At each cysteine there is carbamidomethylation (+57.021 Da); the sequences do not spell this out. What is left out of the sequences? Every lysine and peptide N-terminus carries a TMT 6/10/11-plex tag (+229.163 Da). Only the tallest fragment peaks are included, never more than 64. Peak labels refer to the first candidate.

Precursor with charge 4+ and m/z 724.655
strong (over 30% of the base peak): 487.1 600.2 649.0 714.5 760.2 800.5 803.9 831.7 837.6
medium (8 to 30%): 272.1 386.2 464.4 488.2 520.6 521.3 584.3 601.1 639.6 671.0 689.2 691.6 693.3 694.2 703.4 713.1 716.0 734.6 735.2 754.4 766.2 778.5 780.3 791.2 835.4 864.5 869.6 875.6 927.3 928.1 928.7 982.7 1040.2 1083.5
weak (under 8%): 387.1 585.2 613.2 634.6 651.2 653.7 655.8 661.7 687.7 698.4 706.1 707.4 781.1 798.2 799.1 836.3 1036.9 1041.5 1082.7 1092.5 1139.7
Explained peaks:
mz,ion
272.1,y2 +PR
386.2,y3 +N
487.1,y4 +T
600.2,y5 +L
713.1,y6 +I
671.0,y12++
734.6,y13++ +Q
864.5,y15++ +QM
928.7,y16++ +Q
584.3,b3 +LQL
780.3,b5 +PV
649.0,b9++
714.5,b10++ +M
778.5,b11++ +Q
835.4,b12++ +N
1139.7,b18-H2O++
800.5,y7 or y14++
387.1,y3 iso1
488.2,y4 iso1
585.2,b3 iso1
601.1,y5 iso1
781.1,b5 iso1
Proposed peptides:
1) LQLPVFLQQMQNPESLSILTNPR (99%)
Modifications: only the fixed ones
Share of listed intensity explained: 44%
Bond coverage: 13 of 22
From protein: Ubiquilin-4 (Ubqln4, Q99NB8)
Taxon: Mus musculus
Order taken from the database: L1-L3, P4-V5, F6-L7, P13-S17, P22-R23

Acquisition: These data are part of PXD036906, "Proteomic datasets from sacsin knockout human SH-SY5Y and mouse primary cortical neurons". The sample derives from Mus musculus. Proteolytic enzyme: trypsin. Tandem mass spectra were obtained by CID. Low-resolution MS/MS; allow 0.5 m/z on fragment masses.